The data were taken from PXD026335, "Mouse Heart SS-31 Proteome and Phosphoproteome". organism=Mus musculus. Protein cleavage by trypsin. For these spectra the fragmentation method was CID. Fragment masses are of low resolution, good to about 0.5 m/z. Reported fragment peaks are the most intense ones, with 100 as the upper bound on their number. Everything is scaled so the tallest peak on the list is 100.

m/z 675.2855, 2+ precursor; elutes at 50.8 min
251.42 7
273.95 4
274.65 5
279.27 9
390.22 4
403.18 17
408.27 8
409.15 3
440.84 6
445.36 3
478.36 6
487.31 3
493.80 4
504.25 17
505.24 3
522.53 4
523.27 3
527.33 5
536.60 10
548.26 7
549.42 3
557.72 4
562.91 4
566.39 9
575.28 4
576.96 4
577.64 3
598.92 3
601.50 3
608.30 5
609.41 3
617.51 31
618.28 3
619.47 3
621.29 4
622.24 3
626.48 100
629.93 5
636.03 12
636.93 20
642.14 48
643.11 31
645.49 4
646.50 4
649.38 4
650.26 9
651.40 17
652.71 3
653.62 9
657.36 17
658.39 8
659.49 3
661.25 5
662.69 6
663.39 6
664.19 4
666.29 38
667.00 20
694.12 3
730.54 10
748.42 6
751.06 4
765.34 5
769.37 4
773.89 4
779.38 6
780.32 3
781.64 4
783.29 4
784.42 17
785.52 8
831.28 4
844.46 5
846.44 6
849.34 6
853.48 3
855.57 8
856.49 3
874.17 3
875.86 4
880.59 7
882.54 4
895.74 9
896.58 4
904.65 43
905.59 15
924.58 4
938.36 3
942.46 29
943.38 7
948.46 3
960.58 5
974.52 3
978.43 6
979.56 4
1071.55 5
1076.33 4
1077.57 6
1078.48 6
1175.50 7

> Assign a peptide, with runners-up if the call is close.
DYESAS(ph)LTEVR
How sure: 99%

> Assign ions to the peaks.
* 403.18 = y3
* 504.25 = y4
* 617.51 = y5
* 784.42 = y6
* 855.57 = y7
* 942.46 = y8
* 1071.55 = y9
* 536.60 = y9(2+)
* 279.27 = b2
* 408.27 = b3
* 566.39 = b5
* 846.44 = b7
* 1076.33 = b9
* 1175.50 = b10
* 844.46 = y8-H3PO4
* 924.58 = y8-H2O
* 390.22 = b3-H2O
* 548.26 = b5-H2O
* 748.42 = b7-H3PO4
* 849.34 = b8-H3PO4
* 978.43 = b9-H3PO4
* 1077.57 = b10-H3PO4
* 626.48 = p-H3PO4(2+)
* 666.29 = p-H2O(2+)
* 505.24 = y4 isotope
* 549.42 = b5-H2O isotope
* 785.52 = y6 isotope
* 856.49 = y7 isotope
* 943.38 = y8 isotope
* 979.56 = b9-H3PO4 isotope

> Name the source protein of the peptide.
Alpha-actinin-2 (Actn2, Q9JI91), residues 428 to 438.

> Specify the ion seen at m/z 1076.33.
m/z 1076.33: b9, the first 9 residues (DYESASLTE), charge 1+.